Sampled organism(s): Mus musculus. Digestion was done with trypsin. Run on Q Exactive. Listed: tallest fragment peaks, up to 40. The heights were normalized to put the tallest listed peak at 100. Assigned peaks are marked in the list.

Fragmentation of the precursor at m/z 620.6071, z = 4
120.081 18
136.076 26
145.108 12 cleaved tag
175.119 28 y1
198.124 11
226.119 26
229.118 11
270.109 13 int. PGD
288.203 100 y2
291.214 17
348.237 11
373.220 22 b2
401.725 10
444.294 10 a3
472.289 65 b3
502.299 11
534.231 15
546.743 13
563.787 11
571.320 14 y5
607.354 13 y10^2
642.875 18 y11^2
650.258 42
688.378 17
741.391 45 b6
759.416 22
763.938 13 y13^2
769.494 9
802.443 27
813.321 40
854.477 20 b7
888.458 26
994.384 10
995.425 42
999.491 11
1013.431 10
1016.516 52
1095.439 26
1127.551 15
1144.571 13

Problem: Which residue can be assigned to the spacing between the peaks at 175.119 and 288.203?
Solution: Here the gap is 113.084, a match for leucine or isoleucine (L/I) with its residue mass of 113.084.

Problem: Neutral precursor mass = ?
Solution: 2478.399 Da, found by subtracting 1.00728 from the m/z and multiplying the difference by 4.

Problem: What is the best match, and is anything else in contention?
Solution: [iTRAQ4plex]-DIVPGDIVEIAVGDK[iTRAQ4plex]VPADIR
Posterior probability: 99%

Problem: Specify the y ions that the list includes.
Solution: y1, y2, y5, y10, y11 and y13.

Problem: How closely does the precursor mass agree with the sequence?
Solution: The error is +2.2 ppm relative to the theoretical m/z of 620.6057.

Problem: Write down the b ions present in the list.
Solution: b2, b3, b6 and b7.

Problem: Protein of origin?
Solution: Sarcoplasmic/endoplasmic reticulum calcium ATPase 2 (Atp2a2, O55143), residues 144 to 164.